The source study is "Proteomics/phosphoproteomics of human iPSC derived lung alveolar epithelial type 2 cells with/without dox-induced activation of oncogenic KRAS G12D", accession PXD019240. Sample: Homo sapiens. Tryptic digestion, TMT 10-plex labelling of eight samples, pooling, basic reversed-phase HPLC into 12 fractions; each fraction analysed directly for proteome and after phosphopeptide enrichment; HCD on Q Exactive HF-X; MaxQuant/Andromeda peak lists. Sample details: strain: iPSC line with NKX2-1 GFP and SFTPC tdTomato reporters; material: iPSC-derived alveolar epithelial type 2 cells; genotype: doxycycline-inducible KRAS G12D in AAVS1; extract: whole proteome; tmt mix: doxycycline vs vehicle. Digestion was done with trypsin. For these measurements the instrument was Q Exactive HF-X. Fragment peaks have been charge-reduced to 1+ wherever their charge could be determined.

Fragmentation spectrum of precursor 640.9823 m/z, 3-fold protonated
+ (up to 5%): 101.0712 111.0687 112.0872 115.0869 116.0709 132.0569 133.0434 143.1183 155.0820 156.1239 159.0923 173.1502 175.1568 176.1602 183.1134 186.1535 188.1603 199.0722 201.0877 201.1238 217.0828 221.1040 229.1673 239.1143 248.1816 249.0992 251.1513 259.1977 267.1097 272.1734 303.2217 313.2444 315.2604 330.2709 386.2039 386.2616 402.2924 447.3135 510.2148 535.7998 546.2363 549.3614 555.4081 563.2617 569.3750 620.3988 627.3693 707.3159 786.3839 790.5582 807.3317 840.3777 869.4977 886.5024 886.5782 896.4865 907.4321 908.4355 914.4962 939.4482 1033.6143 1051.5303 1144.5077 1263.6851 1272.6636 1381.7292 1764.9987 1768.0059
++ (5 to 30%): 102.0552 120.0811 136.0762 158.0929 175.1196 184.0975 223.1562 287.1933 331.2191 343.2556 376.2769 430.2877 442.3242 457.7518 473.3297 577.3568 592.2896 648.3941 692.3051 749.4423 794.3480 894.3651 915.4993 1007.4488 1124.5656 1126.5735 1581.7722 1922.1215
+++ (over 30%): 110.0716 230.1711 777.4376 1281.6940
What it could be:
* [TMT6plex]-TVFAEHISDEC[Carbamidomethyl]K[Succinyl]R [fairly high]
Formula: C79[13C]4H130N21[15N]O28S
Mass error: +0.0 ppm
Bonds covered: 11 of 12
From protein: Large ribosomal subunit protein uL3 (RPL3, P39023)
Protein positions: 104-116
Precursor neutral mass: 1919.925 Da
Stretches of unproven order: C11-K12
Annotated peaks:
- 175.1196: y1 +R
- 563.2617: y3 +C[Carbamidomethyl]K[Succinyl]
- 692.3051: y4 +E
- 807.3317: y5 +D
- 894.3651: y6 +S
- 1007.4488: y7 +I
- 1144.5077: y8 +H
- 331.2191: b1 +[TMT6plex]-T
- 430.2877: b2 +V
- 577.3568: b3 +F
- 648.3941: b4 +A
- 777.4376: b5 +E
- 914.4962: b6 +H
- 457.7518: b6 2+
- 158.0929: y1-NH3
- 386.2039: y2-NH3
- 546.2363: y3-NH3
- 896.4865: b6-H2O
- 303.2217: a1
- 402.2924: a2
- 549.3614: a3
- 620.3988: a4
- 749.4423: a5
- 886.5024: a6
- 183.1134: internal IS-H2O
- 201.0877: internal AE
- 201.1238: internal IS
- 223.1562: internal HI-CO
- 239.1143: internal EH-CO
- 249.0992: internal EH-H2O
- 251.1513: internal HI
- 267.1097: internal EH
- 102.0552: imm. E
- 110.0716: imm. H
- 112.0872: imm. R-NH3
- 120.0811: imm. F
- 133.0434: imm. C(cam)
- 230.1711: tag ion